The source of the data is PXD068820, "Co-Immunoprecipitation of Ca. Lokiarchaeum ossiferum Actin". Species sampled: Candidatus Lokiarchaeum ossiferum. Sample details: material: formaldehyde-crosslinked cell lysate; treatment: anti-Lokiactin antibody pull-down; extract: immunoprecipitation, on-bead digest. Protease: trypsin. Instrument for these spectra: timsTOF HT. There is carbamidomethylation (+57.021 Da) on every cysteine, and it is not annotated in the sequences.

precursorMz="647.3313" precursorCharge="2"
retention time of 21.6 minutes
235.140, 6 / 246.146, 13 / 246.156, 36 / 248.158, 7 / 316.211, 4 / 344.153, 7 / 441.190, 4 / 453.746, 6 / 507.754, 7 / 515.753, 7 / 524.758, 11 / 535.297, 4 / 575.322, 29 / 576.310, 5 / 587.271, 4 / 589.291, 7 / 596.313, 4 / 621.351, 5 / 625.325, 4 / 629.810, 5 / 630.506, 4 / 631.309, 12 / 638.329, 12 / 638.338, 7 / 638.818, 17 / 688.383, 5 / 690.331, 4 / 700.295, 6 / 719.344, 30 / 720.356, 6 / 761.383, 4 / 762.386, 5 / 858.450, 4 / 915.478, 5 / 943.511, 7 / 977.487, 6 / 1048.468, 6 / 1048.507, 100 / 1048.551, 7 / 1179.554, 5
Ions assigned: 246.16 y2, 575.32 y5, 690.33 y6, 761.38 y7, 719.34 b6, 1048.51 b9, 524.76 b9(2+), 344.15 y3-NH3, 507.75 y9-NH3(2+), 589.29 y10-NH3(2+), 915.48 b8-H2O, 515.75 b9-H2O(2+), 235.14 a2, 638.33 precursor-H2O(2+), 638.82 precursor-NH3(2+)
Shortlist:
1. VYNRADITDAR, probability 0.90
Modified residues: none; Molecular formula: C54H88N18O19; Monoisotopic mass: 1292.6473 Da; Precursor mass error: +0.6 ppm; Matched intensity: 66%; From protein: Uncharacterized protein (NEF87_000420, A0ABY6HL61); Residues: 27-37